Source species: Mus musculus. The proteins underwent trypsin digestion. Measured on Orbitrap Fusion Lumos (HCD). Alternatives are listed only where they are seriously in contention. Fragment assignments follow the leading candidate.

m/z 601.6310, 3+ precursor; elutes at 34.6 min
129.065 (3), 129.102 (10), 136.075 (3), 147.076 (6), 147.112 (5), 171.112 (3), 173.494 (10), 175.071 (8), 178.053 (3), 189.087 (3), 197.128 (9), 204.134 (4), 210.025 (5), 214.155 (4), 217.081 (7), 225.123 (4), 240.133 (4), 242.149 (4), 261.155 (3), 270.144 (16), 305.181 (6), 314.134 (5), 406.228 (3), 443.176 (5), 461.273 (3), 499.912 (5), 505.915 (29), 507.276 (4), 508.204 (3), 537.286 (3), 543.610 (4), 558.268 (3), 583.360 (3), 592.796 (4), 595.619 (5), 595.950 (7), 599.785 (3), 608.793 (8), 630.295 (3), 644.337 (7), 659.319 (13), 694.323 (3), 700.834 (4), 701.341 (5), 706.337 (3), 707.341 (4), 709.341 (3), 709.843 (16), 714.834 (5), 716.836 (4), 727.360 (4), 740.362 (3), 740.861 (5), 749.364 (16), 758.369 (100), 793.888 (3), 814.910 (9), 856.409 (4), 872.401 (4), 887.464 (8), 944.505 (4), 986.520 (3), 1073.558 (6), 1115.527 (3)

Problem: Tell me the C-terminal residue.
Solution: Lysine (K)

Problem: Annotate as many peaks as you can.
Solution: {"147.112": "y1 +K", "204.134": "y2 +G", "305.181": "y3 +T", "406.228": "y4 +T", "507.276": "y5 +T", "644.337": "y6 +H", "887.464": "y8 +KD", "986.520": "y9 +V", "1073.558": "y10 +S", "537.286": "y10²⁺", "659.319": "y12²⁺ +DE", "709.843": "y13²⁺ +T", "758.369": "y14²⁺ +P", "505.915": "y14³⁺", "814.910": "y15²⁺ +L", "543.610": "y15³⁺", "175.071": "b2 +SS", "129.102": "y1-H2O", "592.796": "y11-H2O²⁺", "700.834": "y13-H2O²⁺", "749.364": "y14-H2O²⁺", "270.144": "b3-H2O", "147.076": "a2", "595.619": "prec-H2O³⁺", "595.950": "prec-NH3³⁺", "189.087": "int. TD-CO", "217.081": "int. TD", "314.134": "int. PTD", "443.176": "int. PTDE", "701.341": "y13-H2O²⁺ isotope"}

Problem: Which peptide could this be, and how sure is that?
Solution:
1. SSLPTDESVKDHTTTGK | 99%